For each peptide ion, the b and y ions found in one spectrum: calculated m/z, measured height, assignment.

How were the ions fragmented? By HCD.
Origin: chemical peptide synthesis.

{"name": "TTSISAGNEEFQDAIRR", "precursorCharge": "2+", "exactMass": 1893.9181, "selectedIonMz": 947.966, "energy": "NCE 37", "productMz": [175.119, 203.103, 290.135, 331.220, 403.219, 444.304, 490.251, 515.341, 517.773, 561.288, 582.294, 630.368, 639.315, 667.826, 703.345, 746.861, 758.427, 803.403, 846.919, 861.395, 897.442, 905.495, 990.437, 1034.538, 1334.645, 1380.591, 1405.682, 1492.714, 1720.814], "abundance": [100, 33, 26, 5, 3, 3, 4, 78, 14, 2, 8, 6, 8, 11, 10, 17, 3, 8, 14, 3, 8, 11, 2, 7, 7, 2, 5, 8, 4], "assignment": ["y1", "b2", "b3", "y2", "b4", "y3", "b5", "y4", "y8^2", "b6", "y9^2", "y5", "y10^2", "y11^2", "y12^2", "y13^2", "y6", "y14^2", "y15^2", "b9", "y16^2", "y7", "b10", "y8", "y11", "b13", "y12", "y13", "b16"]}

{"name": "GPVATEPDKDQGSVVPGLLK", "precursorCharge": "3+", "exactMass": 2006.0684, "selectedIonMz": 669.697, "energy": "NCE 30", "productMz": [147.113, 155.081, 254.150, 260.197, 325.187, 426.235, 430.302, 527.355, 555.277, 620.867, 626.424, 652.330, 678.380, 725.492, 726.906, 791.428, 812.524, 869.545, 877.470, 997.604, 1010.479, 1112.631], "abundance": [14, 10, 8, 11, 5, 12, 3, 74, 10, 8, 19, 4, 5, 8, 100, 19, 7, 19, 6, 4, 4, 6], "assignment": ["y1", "b2", "b3", "y2", "b4", "b5", "y4", "y5", "b6", "y12^2", "y6", "b7", "y13^2", "y7", "y14^2", "y15^2", "y8", "y9", "y17^2", "y10", "b10", "y11"]}

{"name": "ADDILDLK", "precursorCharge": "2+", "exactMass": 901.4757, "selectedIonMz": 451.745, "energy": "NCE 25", "productMz": [147.113, 187.071, 260.197, 302.098, 358.713, 375.224, 415.182, 416.227, 488.308, 528.266, 601.392, 643.293, 716.419, 756.377, 831.446], "abundance": [6, 47, 25, 33, 1, 15, 9, 1, 55, 3, 24, 3, 100, 1, 36], "assignment": ["y1", "b2", "y2", "b3", "y6^2", "y3", "b4", "y7^2", "y4", "b5", "y5", "b6", "y6", "b7", "y7"]}

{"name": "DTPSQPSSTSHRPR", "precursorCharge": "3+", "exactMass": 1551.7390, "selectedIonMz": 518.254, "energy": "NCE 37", "productMz": [175.119, 217.082, 272.172, 326.686, 377.209, 420.725, 428.273, 464.241, 512.768, 565.332, 576.797, 620.313, 652.364, 668.839, 840.443, 927.476, 1024.528], "abundance": [2, 7, 8, 1, 2, 3, 1, 7, 100, 2, 16, 56, 1, 58, 1, 2, 7], "assignment": ["y1", "b2", "y2", "y5^2", "y6^2", "y7^2", "y3", "y8^2", "y9^2", "y4", "y10^2", "y11^2", "y5", "y12^2", "y7", "y8", "y9"]}

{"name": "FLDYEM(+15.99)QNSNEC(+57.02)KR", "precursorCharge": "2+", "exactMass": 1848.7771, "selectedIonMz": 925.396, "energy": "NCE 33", "productMz": [175.119, 261.160, 303.214, 376.187, 463.245, 591.753, 592.287, 656.274, 668.293, 706.330, 737.806, 793.362, 795.320, 851.862, 907.405, 1035.464, 1182.499, 1311.542, 1474.605, 1589.632], "abundance": [45, 40, 13, 100, 31, 20, 18, 6, 12, 42, 32, 65, 26, 8, 82, 65, 35, 28, 8, 15], "assignment": ["y1", "b2", "y2", "b3", "y3", "y9^2", "y4", "y10^2", "b5", "y5", "y11^2", "y6", "y12^2", "y13^2", "y7", "y8", "y9", "y10", "y11", "y12"]}

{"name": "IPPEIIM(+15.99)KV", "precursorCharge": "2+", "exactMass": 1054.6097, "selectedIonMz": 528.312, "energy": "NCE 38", "productMz": [118.086, 211.144, 246.181, 393.217, 423.244, 437.239, 471.770, 550.324, 845.480], "abundance": [100, 44, 52, 24, 38, 24, 34, 30, 42], "assignment": ["y1", "b2", "y2", "y3", "y7^2", "b4", "y8^2", "b5", "y7"]}

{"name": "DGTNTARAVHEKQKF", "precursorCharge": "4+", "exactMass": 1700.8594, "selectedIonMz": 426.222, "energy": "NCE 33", "productMz": [166.086, 173.056, 294.181, 340.192, 408.722, 422.240, 438.914, 476.928, 510.611, 529.618, 550.335, 657.867, 679.377, 714.889], "abundance": [100, 23, 23, 7, 28, 15, 30, 61, 43, 89, 16, 26, 23, 22], "assignment": ["y1", "b2", "y2", "y5^2", "y6^2", "y3", "y11^3", "y12^3", "y13^3", "y14^3", "y4", "y11^2", "y5", "y12^2"]}

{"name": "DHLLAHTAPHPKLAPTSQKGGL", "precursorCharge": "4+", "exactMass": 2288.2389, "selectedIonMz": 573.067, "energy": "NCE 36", "productMz": [132.102, 189.123, 240.134, 253.093, 344.182, 366.177, 374.240, 394.219, 394.706, 477.609, 479.261, 501.612, 547.281, 550.298, 589.330, 598.854, 604.336, 687.357, 690.378, 715.909, 716.396, 751.915, 787.431, 801.952, 858.468, 859.442, 1196.700], "abundance": [24, 6, 23, 100, 30, 50, 36, 32, 21, 8, 24, 8, 7, 44, 26, 14, 6, 12, 29, 9, 10, 11, 57, 9, 16, 18, 8], "assignment": ["y1", "y2", "b4^2", "b2", "b6^2", "b3", "y4", "y8^2", "b7^2", "y14^3", "b4", "b14^3", "b10^2", "b5", "y6", "y12^2", "y18^3", "b6", "y7", "y14^2", "b13^2", "b14^2", "y8", "y16^2", "y9", "b8", "y12"]}

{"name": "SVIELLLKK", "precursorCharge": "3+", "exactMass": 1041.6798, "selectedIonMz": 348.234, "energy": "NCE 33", "productMz": [147.113, 187.108, 251.192, 275.208, 300.192, 372.255, 388.292, 428.797, 501.376, 614.460, 743.503], "abundance": [42, 40, 5, 100, 10, 5, 63, 4, 42, 70, 70], "assignment": ["y1", "b2", "y4^2", "y2", "b3", "y6^2", "y3", "y7^2", "y4", "y5", "y6"]}

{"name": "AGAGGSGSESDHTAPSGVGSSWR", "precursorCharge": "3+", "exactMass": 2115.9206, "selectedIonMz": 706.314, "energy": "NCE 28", "productMz": [129.066, 175.119, 200.103, 257.124, 314.146, 401.178, 448.230, 466.733, 502.251, 507.200, 535.262, 557.723, 592.284, 621.305, 674.274, 678.818, 685.284, 691.352, 722.334, 748.374, 786.856, 830.372, 835.406, 858.882, 902.398, 930.909, 932.458, 959.420, 1003.496, 1023.449, 1104.543, 1114.440, 1185.477, 1241.602], "abundance": [6, 8, 26, 14, 8, 7, 4, 79, 4, 4, 8, 9, 54, 9, 3, 4, 3, 9, 19, 20, 18, 27, 17, 81, 48, 56, 100, 56, 22, 11, 13, 5, 9, 7], "assignment": ["b2", "y1", "b3", "b4", "b5", "b6", "y3", "y9^2", "y10^2", "b12^2", "y4", "b13^2", "y5", "y12^2", "b9", "y13^2", "b16^2", "y6", "y14^2", "y7", "y15^2", "y16^2", "y8", "y17^2", "y18^2", "y19^2", "y9", "y20^2", "y10", "y22^2", "y11", "b13", "b14", "y12"]}

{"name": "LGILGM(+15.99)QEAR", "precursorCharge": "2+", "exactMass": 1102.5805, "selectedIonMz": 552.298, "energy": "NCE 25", "productMz": [171.113, 175.119, 246.156, 284.197, 325.650, 354.161, 375.199, 397.281, 410.703, 454.302, 467.245, 495.755, 503.257, 601.338, 650.293, 707.314, 729.396, 820.398, 858.439, 929.476, 933.482, 990.504], "abundance": [7, 4, 8, 61, 1, 1, 4, 12, 33, 2, 25, 11, 8, 2, 11, 100, 1, 56, 2, 1, 3, 9], "assignment": ["b2", "y1", "y2", "b3", "y5^2", "y6^2", "y3", "b4", "y7^2", "b5", "y8^2", "y9^2", "y4", "b6", "y5", "y6", "b7", "y7", "b8", "b9", "y8", "y9"]}

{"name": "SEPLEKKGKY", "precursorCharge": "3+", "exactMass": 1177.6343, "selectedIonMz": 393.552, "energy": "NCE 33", "productMz": [182.081, 217.082, 310.176, 312.197, 367.198, 376.719, 433.261, 481.787, 495.293, 623.388, 752.430, 865.514], "abundance": [19, 59, 9, 7, 20, 4, 26, 100, 34, 36, 61, 55], "assignment": ["y1", "b2", "y2", "y5^2", "y3", "y6^2", "y7^2", "y8^2", "y4", "y5", "y6", "y7"]}

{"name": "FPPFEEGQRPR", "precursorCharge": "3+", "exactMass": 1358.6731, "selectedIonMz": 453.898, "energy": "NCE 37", "productMz": [175.119, 245.128, 272.172, 278.669, 307.180, 342.181, 371.701, 428.273, 436.223, 489.250, 509.757, 558.283, 593.288, 606.810, 613.353, 742.395, 747.335, 871.438, 1018.506, 1115.559], "abundance": [20, 15, 12, 1, 9, 2, 13, 1, 9, 1, 31, 100, 1, 3, 5, 4, 1, 5, 5, 1], "assignment": ["y1", "b2", "y2", "y4^2", "y5^2", "b3", "y6^2", "y3", "y7^2", "b4", "y8^2", "y9^2", "b10^2", "y10^2", "y5", "y6", "b6", "y7", "y8", "y9"]}

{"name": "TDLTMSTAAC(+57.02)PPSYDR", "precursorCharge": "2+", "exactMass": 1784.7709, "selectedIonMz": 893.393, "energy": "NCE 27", "productMz": [175.119, 217.082, 290.146, 330.166, 431.214, 562.254, 637.294, 649.286, 734.347, 785.355, 821.371, 892.408, 894.377, 965.415, 1036.452, 1052.439, 1137.499, 1224.531, 1355.572, 1456.620], "abundance": [7, 5, 2, 7, 14, 7, 7, 5, 100, 3, 3, 6, 46, 45, 34, 6, 29, 50, 18, 9], "assignment": ["y1", "b2", "y2", "b3", "b4", "b5", "y5", "b6", "y6", "y14^2", "b8", "b9", "y7", "y8", "y9", "b10", "y10", "y11", "y12", "y13"]}